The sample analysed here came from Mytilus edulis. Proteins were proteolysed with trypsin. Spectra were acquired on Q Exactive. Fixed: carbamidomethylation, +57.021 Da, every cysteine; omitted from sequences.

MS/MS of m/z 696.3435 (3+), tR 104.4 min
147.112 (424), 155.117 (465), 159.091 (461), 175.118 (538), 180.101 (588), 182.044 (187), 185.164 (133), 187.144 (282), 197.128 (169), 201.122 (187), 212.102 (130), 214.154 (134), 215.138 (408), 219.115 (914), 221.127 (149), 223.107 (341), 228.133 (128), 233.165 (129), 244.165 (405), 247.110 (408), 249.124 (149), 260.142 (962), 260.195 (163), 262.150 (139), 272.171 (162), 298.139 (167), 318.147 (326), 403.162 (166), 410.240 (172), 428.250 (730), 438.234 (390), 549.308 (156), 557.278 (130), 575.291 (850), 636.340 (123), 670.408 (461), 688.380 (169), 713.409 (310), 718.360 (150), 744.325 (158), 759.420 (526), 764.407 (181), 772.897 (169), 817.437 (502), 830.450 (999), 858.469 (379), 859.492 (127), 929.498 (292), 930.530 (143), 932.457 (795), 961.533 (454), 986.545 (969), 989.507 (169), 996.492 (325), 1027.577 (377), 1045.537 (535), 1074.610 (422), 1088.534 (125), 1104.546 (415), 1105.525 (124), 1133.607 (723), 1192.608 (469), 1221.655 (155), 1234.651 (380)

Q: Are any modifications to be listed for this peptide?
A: Yes, the peptide is modified: oxidation on M1.

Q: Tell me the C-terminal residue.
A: Lysine (K).

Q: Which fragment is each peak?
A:
147.112,y1
438.234,y4
575.291,y5
688.380,y6
759.420,y7
830.450,y8
986.545,y10
1133.607,y11
1234.651,y12
247.110,b2
557.278,y5-H2O
219.115,a2
228.133,internal GVA

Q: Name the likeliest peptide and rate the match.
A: M(+15.99)VSYENLTFGVAAIHSGFK
Estimated confidence: very high
Close rivals: -

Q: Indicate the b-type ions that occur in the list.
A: b2.

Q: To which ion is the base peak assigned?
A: Identity of m/z 830.450: y8 - the last 8 residues (AAIHSGFK), charge 1+.